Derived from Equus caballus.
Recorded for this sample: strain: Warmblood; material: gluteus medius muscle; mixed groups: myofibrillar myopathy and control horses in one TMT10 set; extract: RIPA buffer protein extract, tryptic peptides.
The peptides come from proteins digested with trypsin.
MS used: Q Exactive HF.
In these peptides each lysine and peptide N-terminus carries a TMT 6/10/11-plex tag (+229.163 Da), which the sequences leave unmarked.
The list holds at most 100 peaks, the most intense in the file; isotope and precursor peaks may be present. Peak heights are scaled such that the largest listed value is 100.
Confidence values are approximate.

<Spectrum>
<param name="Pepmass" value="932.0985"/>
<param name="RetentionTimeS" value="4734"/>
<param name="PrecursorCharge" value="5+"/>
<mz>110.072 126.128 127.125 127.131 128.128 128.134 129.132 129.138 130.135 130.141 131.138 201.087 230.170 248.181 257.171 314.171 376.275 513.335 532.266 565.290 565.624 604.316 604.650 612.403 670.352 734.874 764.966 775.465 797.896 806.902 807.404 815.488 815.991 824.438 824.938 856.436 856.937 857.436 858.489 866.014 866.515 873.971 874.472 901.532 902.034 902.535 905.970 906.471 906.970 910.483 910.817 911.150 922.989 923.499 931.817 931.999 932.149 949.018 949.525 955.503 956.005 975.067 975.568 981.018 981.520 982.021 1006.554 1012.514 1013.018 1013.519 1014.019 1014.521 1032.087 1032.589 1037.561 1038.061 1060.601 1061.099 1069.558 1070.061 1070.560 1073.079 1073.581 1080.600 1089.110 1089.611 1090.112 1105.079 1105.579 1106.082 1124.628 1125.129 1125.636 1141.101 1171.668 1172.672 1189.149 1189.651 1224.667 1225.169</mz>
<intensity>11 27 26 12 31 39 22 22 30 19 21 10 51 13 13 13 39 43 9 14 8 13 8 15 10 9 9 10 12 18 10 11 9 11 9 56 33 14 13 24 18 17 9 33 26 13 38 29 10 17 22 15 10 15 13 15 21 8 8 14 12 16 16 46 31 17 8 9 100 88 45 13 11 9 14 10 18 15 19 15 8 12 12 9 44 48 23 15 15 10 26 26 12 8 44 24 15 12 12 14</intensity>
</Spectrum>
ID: EM[+15.9949]IESM[+15.9949]KEGSVVVDLAAEAGGNFATTKPGELYVHK
Assignment confidence: almost certain, 99%
Other contenders: none in contention
Mods: oxidation on M2 and oxidation on M6
Molecular formula: C194[13C]16H339N45[15N]4O64S2
Error: -1.6 ppm
Intensity explained: 78%
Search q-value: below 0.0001
Protein match: NAD(P) transhydrogenase, mitochondrial (NNT, A0A3Q2HMT7)
Species: Equus caballus
Order taken from the database: E1-K7, G9-S10, P28-L31
Ions assigned:
H immonium 110.072
tag reporter 126.128
tag reporter 127.125
tag reporter 127.131
tag reporter 128.128
tag reporter 128.134
tag reporter 129.132
tag reporter 129.138
tag reporter 130.135
tag reporter 130.141
tag reporter 131.138
int(AE) 201.087
tag ion 230.170
y2++ 257.171
int(VVD) 314.171
y1+ 376.275
y2+ 513.335
y3+ 612.403
b7++ 670.352
b8++ 734.874
y9++ 764.966
y4+ 775.465
b10-H2O++ 797.896
b10++ 806.902
b10++ isotope 807.404
y10++ 815.488
y10++ isotope 815.991
b11++ 856.436
b11++ isotope 856.937
b11++ 2nd isotope 857.436
y11++ 866.014
y11++ isotope 866.515
y12++ 901.532
y12++ isotope 902.034
y12++ 2nd isotope 902.535
b12++ 905.970
b12++ isotope 906.471
b12++ 2nd isotope 906.970
b13++ 955.503
b13++ isotope 956.005
y13++ 975.067
y13++ isotope 975.568
b14++ 1013.018
b14++ isotope 1013.519
b14++ 2nd isotope 1014.019
b14++ 3rd isotope 1014.521
y14++ 1032.087
y14++ isotope 1032.589
y15++ 1060.601
y15++ isotope 1061.099
b15++ 1069.558
b15++ isotope 1070.061
b15++ 2nd isotope 1070.560
y16-NH3++ 1080.600
y16++ 1089.110
y16++ isotope 1089.611
y16++ 2nd isotope 1090.112
b16++ 1105.079
b16++ isotope 1105.579
b16++ 2nd isotope 1106.082
y17++ 1124.628
y17++ isotope 1125.129
y17++ 2nd isotope 1125.636
y8+ 1171.668
y8+ isotope 1172.672
y18++ 1189.149
y18++ isotope 1189.651
y19++ 1224.667
y19++ isotope 1225.169